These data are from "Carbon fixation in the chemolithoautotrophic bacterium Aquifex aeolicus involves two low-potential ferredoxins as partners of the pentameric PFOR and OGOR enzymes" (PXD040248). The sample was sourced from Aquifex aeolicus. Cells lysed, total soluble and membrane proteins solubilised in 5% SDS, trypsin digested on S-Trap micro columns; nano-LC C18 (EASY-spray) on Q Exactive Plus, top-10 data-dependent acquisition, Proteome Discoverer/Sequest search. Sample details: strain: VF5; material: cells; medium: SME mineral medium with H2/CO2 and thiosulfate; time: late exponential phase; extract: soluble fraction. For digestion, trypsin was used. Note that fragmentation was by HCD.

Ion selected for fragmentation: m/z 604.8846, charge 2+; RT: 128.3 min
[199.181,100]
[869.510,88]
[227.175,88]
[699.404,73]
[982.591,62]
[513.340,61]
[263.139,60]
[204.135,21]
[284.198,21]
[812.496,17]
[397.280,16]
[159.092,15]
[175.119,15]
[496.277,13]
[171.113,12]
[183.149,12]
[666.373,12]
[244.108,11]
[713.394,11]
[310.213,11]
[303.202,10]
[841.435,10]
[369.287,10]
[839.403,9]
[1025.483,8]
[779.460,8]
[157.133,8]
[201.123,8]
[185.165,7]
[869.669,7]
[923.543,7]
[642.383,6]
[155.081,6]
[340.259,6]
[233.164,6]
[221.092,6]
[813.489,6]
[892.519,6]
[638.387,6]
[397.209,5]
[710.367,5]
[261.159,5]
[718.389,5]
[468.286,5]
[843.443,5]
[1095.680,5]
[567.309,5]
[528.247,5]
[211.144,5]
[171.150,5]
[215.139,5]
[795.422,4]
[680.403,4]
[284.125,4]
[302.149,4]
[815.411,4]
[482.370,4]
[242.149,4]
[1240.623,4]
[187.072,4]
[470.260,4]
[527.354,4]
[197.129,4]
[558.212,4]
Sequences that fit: {"LLLGIGEPLVGK": "near certain"}
Chemical formula: C57H101N13O15; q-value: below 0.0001; Source protein: Molybdopterin-synthase adenylyltransferase (moeB, O67348); Location: 215-226; Neutral mass: 1207.755 Da
Labelled peaks: 199.181 [a2]; 869.510 [y9]; 227.175 [b2]; 699.404 [y7]; 982.591 [y10]; 513.340 [y5]; 204.135 [y2]; 284.198 [int LLG]; 397.280 [b4]; 171.113 [int LG]; 183.149 [int PL-CO]; 310.213 [int PLV]; 303.202 [y3]; 369.287 [a4]; 642.383 [y6]; 340.259 [b3]; 397.209 [int IGEP]; 1095.680 [y11]; 211.144 [int PL]; 284.125 [int GEP]; 187.072 [int GE]